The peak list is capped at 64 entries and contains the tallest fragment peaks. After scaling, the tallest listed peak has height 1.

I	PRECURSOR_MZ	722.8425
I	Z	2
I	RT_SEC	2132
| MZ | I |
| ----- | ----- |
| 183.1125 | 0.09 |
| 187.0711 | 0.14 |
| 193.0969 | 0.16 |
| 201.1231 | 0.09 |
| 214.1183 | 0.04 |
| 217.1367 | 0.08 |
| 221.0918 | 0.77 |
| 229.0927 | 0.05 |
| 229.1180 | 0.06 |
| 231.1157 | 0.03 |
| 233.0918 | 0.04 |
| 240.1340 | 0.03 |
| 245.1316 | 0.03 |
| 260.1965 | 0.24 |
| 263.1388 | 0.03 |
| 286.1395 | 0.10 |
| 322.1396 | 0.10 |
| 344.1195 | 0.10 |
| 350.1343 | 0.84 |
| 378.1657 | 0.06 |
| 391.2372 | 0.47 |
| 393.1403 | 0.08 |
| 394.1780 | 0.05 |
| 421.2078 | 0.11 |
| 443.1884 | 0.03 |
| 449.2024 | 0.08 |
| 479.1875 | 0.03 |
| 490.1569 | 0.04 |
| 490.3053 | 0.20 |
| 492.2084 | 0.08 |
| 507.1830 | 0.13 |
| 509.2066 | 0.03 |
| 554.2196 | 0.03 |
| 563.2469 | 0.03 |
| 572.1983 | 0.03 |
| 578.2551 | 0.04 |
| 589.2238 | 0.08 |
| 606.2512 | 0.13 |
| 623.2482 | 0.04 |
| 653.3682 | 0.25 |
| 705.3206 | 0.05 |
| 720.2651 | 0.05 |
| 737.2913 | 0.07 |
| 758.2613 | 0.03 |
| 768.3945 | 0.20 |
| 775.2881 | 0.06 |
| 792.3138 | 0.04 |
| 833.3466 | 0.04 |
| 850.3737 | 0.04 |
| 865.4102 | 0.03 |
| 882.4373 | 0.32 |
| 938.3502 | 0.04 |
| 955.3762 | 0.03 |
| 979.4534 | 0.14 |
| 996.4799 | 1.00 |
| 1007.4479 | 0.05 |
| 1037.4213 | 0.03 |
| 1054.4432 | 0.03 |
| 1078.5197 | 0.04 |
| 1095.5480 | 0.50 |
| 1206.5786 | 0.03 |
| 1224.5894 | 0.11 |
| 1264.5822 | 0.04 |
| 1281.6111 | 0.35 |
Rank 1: YGEVNNDYVMIK, almost certain
Mods: none
Monoisotopic mass: 1443.6704 Da
Mass error: +0.0 ppm
Backbone bonds with an ion: 10 of 11
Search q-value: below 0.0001
Source protein: Large ribosomal subunit protein uL3 (CTHT_0004490, G0RXW1)
Protein's organism: Chaetomium thermophilum
Fragment ions: 996.4799 (y8) | 350.1343 (b3) | 221.0918 (b2) | 1095.5480 (y9) | 391.2372 (y3) | 1281.6111 (y11) | 882.4373 (y7) | 653.3682 (y5) | 260.1965 (y2) | 768.3945 (y6) | 490.3053 (y4) | 193.0969 (a2) | 187.0711 (internal-GE) | 979.4534 (y8-NH3) | 507.1830 (internal-NNDY) | 421.2078 (a4) | 1224.5894 (y10) | 322.1396 (a3) | 344.1195 (internal-NND) | 286.1395 (internal-GEV) | 201.1231 (internal-EV-CO) | 217.1367 (internal-MI-CO) | 393.1403 (internal-NDY) | 449.2024 (b4) | 492.2084 (internal-NDYV) | 775.2881 (b7-NH3) | 378.1657 (internal-DYV) | 229.1180 (internal-EV) | 394.1780 (internal-YVM) | 229.0927 (internal-NN) | 792.3138 (b7) | 1078.5197 (y9-NH3) | 938.3502 (b8-NH3) | 1264.5822 (y11-NH3) | 214.1183 (internal-VN) | 443.1884 (internal-VNND) | 1054.4432 (b9) | 865.4102 (y7-NH3) | 509.2066 (internal-DYVM) | 1037.4213 (b9-NH3) | 245.1316 (internal-MI) | 231.1157 (internal-VM) | 263.1388 (internal-YV) | 1206.5786 (y10-H2O) | 955.3762 (b8) | 563.2469 (b5)

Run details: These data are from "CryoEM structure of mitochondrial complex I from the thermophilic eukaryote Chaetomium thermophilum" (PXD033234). Organism(s): Thermochaetoides thermophila. Mitochondrial complex I was purified from the thermophilic fungus Chaetomium thermophilum for a cryo-EM structure study. A single proteomic run checks the protein composition of the purified complex. The sample: material: purified mitochondrial complex I. Digest: trypsin. Instrument = Orbitrap Fusion Lumos; fragmentation = HCD.